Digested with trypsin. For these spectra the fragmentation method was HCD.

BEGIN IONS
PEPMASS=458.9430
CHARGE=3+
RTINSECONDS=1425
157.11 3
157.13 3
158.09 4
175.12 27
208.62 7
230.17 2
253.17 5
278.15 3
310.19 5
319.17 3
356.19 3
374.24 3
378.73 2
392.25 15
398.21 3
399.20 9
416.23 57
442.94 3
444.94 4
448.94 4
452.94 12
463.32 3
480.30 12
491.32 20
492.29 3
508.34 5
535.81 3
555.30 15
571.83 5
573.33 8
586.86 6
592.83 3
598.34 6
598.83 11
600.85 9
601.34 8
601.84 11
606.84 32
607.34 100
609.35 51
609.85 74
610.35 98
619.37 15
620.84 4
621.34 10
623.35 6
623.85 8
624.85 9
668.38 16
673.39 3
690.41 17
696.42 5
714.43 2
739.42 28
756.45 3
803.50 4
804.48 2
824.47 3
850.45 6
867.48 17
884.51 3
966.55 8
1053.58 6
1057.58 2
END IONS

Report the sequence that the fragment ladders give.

The precursor has m/z 458.9430 and charge 3+, which gives a neutral mass of 1373.807 Da.

y ladder, starting at 19.018 for water plus a proton, read from the C-terminus:
y1 175.12: +156.10 = R
y3 319.17: +144.05 = a gap that could be G + S
y4 416.23: +97.06 = P
y ion 756.45: +340.22 = residues left unassigned
y ion 884.51: +128.06 = Q
Between the last y ion and the whole peptide (MH+): 490.30 = a gap that could be W, or S + V, after taking off the terminal +304.21

In the b series, reading runs from the N-terminus and begins at a proton (1.007):
b1 392.25: +391.24 = S with the terminal +304.21
b2 491.32: +99.07 = V
b3 619.37: +128.05 = Q
b4 690.41: +71.04 = A
b5 803.50: +113.09 = L/I

From b 803.50, y 416.23 and the neutral mass: 156.09 = R

Sequence with mass gaps: [TMTpro]-SVQALRP[gap 144.05]R. Mass does not tell L from I, so L stands for either.

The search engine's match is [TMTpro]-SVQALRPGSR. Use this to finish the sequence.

GS weighs 144.053, for the gap of 144.05.
Its calculated mass is 1373.806 Da, and the precursor gives 1373.807.

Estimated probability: 0.99
Explained peaks:
416.23 y4
739.42 y7-NH3
175.12 y1
491.32 b2
690.41 b4
867.48 y8-NH3
668.38 y6-NH3
392.25 b1
619.37 b3
555.30 y5-NH3
452.94 p-H2O(3+)
480.30 b6(2+)
600.85 b9(2+)
399.20 y4-NH3
966.55 y9-NH3
208.62 y4(2+)
158.09 y1-NH3
803.50 b5
492.29 y9(2+)
673.39 b4-NH3
884.51 y8
319.17 y3
398.21 y4-H2O
157.11 y1-H2O
463.32 a2
756.45 y7
278.15 y5-NH3(2+)
378.73 y7(2+)